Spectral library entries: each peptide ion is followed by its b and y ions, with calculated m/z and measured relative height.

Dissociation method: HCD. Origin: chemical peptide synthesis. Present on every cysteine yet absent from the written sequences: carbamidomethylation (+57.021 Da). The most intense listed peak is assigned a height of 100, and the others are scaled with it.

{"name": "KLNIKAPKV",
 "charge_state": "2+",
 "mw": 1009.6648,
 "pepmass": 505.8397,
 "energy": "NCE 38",
 "masses": [343.234, 246.181, 118.086, 769.493, 242.186, 356.229, 414.271, 542.366, 469.313, 668.445, 882.577, 447.300, 597.408, 655.450],
 "heights": [100, 50, 46, 42, 38, 38, 38, 33, 29, 29, 25, 21, 17, 12],
 "assignment": ["y3", "y2", "y1", "y7", "b2", "b3", "y4", "y5", "b4", "b6", "y8", "b8 2+", "b5", "y6"]}

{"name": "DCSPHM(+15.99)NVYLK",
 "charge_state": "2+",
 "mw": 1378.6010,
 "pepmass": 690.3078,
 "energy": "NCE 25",
 "masses": [509.263, 632.794, 1017.519, 552.779, 1233.503, 147.113, 460.737, 276.065, 423.260, 1120.419, 957.355, 260.197, 1104.551, 363.097, 783.407, 920.466, 560.713, 479.181, 597.209, 636.372, 744.244, 617.255, 858.287, 522.329],
 "heights": [100, 95, 74, 71, 46, 42, 42, 40, 33, 33, 28, 25, 25, 21, 18, 18, 16, 15, 12, 10, 9, 6, 6, 5],
 "assignment": ["y8 2+", "y10 2+", "y8", "y9 2+", "b10", "y1", "y7 2+", "b2", "y3", "b9", "b8", "y2", "y9", "b3", "y6", "y7", "b9 2+", "b8 2+", "b5", "y5", "b6", "b10 2+", "b7", "y4"]}

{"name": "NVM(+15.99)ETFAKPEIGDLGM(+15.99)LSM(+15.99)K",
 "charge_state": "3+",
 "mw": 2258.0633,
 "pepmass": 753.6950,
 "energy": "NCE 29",
 "masses": [698.321, 725.868, 1023.483, 983.454, 1322.633, 214.119, 361.154, 661.820, 949.966, 885.444, 834.920, 147.113, 811.405, 761.386, 381.180, 490.197, 294.148, 494.264, 591.244, 641.300, 1096.538, 926.432, 937.445, 1225.580, 809.350, 1163.540],
 "heights": [100, 85, 73, 50, 50, 49, 39, 37, 37, 36, 29, 28, 26, 24, 19, 15, 13, 10, 10, 10, 10, 9, 8, 6, 5, 5],
 "assignment": ["y6", "y13 2+", "y18 2+", "y9", "y12", "b2", "b3", "y12 2+", "y17 2+", "y16 2+", "y15 2+", "y1", "y7", "y14 2+", "y3", "b4", "y2", "y4", "b5", "y5", "y10", "y8", "b8", "y11", "b7", "b10"]}

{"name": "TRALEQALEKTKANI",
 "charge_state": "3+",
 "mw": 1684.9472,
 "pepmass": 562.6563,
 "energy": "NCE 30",
 "masses": [770.416, 571.320, 699.378, 803.462, 385.711, 350.193, 674.420, 720.912, 546.325, 442.277, 685.394, 883.500, 777.934, 916.546, 1012.542, 458.777, 246.145, 558.325, 402.235, 445.277, 621.346, 132.102, 286.164, 337.713, 714.906, 317.182, 329.193, 494.295, 679.388, 987.583, 258.156],
 "heights": [100, 83, 54, 46, 40, 37, 34, 29, 26, 23, 23, 23, 20, 20, 20, 17, 14, 14, 11, 11, 11, 9, 9, 9, 9, 6, 6, 6, 6, 6, 3],
 "assignment": ["b7", "b5", "b6", "y7", "b7 2+", "b6 2+", "y6", "b13 2+", "y5", "b4", "b12 2+", "b8", "b14 2+", "y8", "b9", "y8 2+", "y2", "y10 2+", "y7 2+", "y4", "b11 2+", "y1", "b5 2+", "y6 2+", "y13 2+", "y3", "b3", "y9 2+", "y12 2+", "y9", "b2"]}

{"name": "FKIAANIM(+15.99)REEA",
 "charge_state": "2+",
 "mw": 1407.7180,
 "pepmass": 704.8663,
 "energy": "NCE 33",
 "masses": [276.171, 389.255, 1020.478, 1133.562, 949.441, 878.404, 631.332, 460.292, 651.277, 504.241, 764.361, 531.329, 660.342, 595.821, 645.372, 758.456],
 "heights": [100, 56, 55, 45, 29, 19, 16, 13, 10, 9, 8, 7, 7, 4, 2, 2],
 "assignment": ["b2", "b3", "y9", "y10", "y8", "y7", "y11 2+", "b4", "y5", "y4", "y6", "b5", "b11 2+", "b10 2+", "b6", "b7"]}

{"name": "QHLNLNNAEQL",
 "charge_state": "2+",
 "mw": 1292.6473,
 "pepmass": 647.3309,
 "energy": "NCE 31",
 "masses": [905.459, 260.160, 417.714, 1034.501, 606.336, 720.379, 834.422, 379.209, 453.233, 493.252, 132.102, 266.125, 1162.560, 360.693],
 "heights": [100, 98, 98, 95, 74, 72, 65, 61, 51, 40, 37, 37, 18, 16],
 "assignment": ["b8", "y2", "b7 2+", "b9", "b5", "b6", "b7", "b3", "b8 2+", "b4", "y1", "b2", "b10", "b6 2+"]}

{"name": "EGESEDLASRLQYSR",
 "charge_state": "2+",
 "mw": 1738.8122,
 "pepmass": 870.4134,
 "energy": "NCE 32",
 "masses": [547.309, 805.892, 712.860, 604.823, 175.119, 666.357, 425.214, 553.273, 262.151, 316.114, 647.216, 777.381, 1074.470, 1315.612, 1565.708, 187.071, 490.767, 669.344, 1187.554],
 "heights": [100, 38, 36, 22, 14, 10, 6, 6, 4, 4, 4, 4, 4, 4, 4, 2, 2, 2, 2],
 "assignment": ["y9 2+", "y14 2+", "y12 2+", "y10 2+", "y1", "y5", "y3", "y4", "y2", "b3", "b6", "y13 2+", "b10", "b12", "b14", "b2", "y8 2+", "y11 2+", "b11"]}

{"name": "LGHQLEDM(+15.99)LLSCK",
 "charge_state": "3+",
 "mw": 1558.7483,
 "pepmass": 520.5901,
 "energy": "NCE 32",
 "masses": [507.260, 394.175, 620.344, 307.143, 793.384, 940.419, 436.230, 397.196, 470.713, 549.314, 308.172, 147.113, 678.357, 882.406, 767.379, 1053.503, 339.682, 384.193, 254.133, 171.113],
 "heights": [100, 97, 54, 33, 30, 26, 24, 22, 17, 17, 15, 14, 14, 7, 6, 6, 3, 3, 2, 1],
 "assignment": ["y4", "y3", "y5", "y2", "b7", "b8", "b4", "b7 2+", "b8 2+", "b5", "b3", "y1", "b6", "y7", "y6", "b9", "b6 2+", "y6 2+", "y4 2+", "b2"]}

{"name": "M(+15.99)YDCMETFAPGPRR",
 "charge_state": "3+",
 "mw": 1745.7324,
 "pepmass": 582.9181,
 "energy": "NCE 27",
 "masses": [718.824, 661.311, 800.356, 515.775, 581.295, 451.254, 311.106, 291.677, 426.133, 175.119, 327.196, 400.730],
 "heights": [100, 53, 33, 31, 29, 15, 11, 7, 6, 5, 5, 4],
 "assignment": ["y12 2+", "y11 2+", "y13 2+", "y9 2+", "y10 2+", "y8 2+", "b2", "y5 2+", "b3", "y1", "y6 2+", "y7 2+"]}

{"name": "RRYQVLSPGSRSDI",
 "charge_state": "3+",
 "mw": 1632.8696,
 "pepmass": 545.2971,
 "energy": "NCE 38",
 "masses": [731.368, 818.400, 452.262, 366.188, 529.299, 634.315, 302.669, 408.746, 352.204, 572.815, 931.484, 476.273, 132.102, 157.108, 238.640, 247.129, 703.400],
 "heights": [100, 60, 45, 40, 30, 30, 25, 25, 20, 20, 20, 15, 10, 10, 5, 5, 5],
 "assignment": ["y7", "y8", "b7 2+", "y7 2+", "b9 2+", "y6", "b4 2+", "b6 2+", "b5 2+", "b10 2+", "y9", "b3", "y1", "b2 2+", "b3 2+", "y2", "b5"]}

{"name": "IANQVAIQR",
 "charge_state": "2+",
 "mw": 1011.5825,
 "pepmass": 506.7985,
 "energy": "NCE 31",
 "masses": [487.299, 586.367, 828.469, 899.506, 714.426, 185.128, 416.262, 303.178, 175.119, 299.171, 427.230, 414.738, 526.298, 357.716, 597.336, 450.257],
 "heights": [100, 76, 66, 44, 36, 29, 19, 16, 13, 11, 11, 6, 5, 2, 2, 1],
 "assignment": ["y4", "y5", "y7", "y8", "y6", "b2", "y3", "y2", "y1", "b3", "b4", "y7 2+", "b5", "y6 2+", "b6", "y8 2+"]}